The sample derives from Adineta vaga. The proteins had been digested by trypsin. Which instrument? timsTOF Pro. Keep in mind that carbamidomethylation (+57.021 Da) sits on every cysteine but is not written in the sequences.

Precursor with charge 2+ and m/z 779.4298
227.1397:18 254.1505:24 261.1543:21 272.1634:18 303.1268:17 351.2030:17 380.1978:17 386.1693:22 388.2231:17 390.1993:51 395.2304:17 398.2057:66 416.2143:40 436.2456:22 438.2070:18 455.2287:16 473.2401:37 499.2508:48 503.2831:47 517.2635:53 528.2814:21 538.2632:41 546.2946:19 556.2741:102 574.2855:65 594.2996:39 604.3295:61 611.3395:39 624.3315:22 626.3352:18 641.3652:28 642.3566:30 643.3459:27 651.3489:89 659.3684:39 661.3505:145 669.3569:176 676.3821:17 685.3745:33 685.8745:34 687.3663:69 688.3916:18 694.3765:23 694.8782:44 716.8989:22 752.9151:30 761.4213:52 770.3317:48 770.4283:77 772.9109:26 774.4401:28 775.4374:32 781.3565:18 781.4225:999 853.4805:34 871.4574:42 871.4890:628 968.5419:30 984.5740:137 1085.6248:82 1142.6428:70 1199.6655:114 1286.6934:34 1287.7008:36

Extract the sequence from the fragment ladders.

The uncharged mass of the precursor at m/z 779.4298 (2+) is 1556.845 Da.

Take water plus a proton (19.018) as the start and read the y series from the C-terminus:
y? 261.1543: +242.1365 = possibly E + L/I, or K + N (order not shown)
y? 390.1993: +129.0450 = E
y? 503.2831: +113.0838 = L/I
y? 604.3295: +101.0464 = T
y? 661.3505: +57.0210 = G
y? 774.4401: +113.0896 = L/I
y? 871.4890: +97.0489 = P
y? 984.5740: +113.0850 = L/I
y? 1085.6248: +101.0508 = T
y? 1142.6428: +57.0180 = G
y? 1199.6655: +57.0227 = G
y? 1286.6934: +87.0279 = S
What remains between the final y ion and the whole peptide (MH+)? 271.16 = residues not identified by this step

The b series is read from the N-terminus and starts from a proton (1.007):
b? 272.1634: +271.1561 = residues not identified by this step
b? 416.2143: +144.0509 = possibly G + S (order not shown)
b? 473.2401: +57.0258 = G
b? 574.2855: +101.0454 = T
b? 687.3663: +113.0808 = L/I

These singly charged ions give only part of the sequence: [271.1561]SGGTLPLGTLE[242.1365]. L stands for leucine or isoleucine, which have the same mass.

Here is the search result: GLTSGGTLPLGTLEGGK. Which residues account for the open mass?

GLT weighs 271.153, for the gap of 271.1561.
GGK weighs 242.138, for the gap of 242.1365.
The peptide's calculated mass is 1556.841 Da.

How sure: almost certain
Marked peaks:
254.1505  b3-H2O
261.1543  y3
272.1634  b3
390.1993  y4
398.2057  b5-H2O
416.2143  b5
436.2456  y9++
455.2287  b6-H2O
473.2401  b6
503.2831  y5
556.2741  b7-H2O
574.2855  b7
604.3295  y6
611.3395  int(PLGTLE)
643.3459  y7-H2O
659.3684  a8
661.3505  y7
669.3569  b8-H2O
685.3745  y15-H2O++
685.8745  y15-NH3++
687.3663  b8
694.3765  y15++
770.4283  p-H2O++
774.4401  y8
853.4805  y9-H2O
871.4890  y9
984.5740  y10
1085.6248  y11
1142.6428  y12
1199.6655  y13
1286.6934  y14
1287.7008  y14 13C